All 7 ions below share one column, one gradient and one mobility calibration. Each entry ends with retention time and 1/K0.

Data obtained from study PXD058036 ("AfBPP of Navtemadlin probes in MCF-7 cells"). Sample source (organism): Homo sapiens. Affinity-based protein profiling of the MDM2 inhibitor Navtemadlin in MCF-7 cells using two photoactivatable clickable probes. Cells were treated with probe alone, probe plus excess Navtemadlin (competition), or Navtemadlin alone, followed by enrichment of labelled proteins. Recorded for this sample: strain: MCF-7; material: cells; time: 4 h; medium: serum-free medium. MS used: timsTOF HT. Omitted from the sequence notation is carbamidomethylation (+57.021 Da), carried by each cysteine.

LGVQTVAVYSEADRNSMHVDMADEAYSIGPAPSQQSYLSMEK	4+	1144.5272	20.5	1.032
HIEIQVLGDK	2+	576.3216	9.4	0.893
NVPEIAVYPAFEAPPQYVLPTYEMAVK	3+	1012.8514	20.0	1.051
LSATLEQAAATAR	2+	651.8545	8.5	0.927
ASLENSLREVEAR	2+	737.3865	9.4	1.064
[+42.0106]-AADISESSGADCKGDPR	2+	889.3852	5.8	1.054
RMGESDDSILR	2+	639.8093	6.9	0.913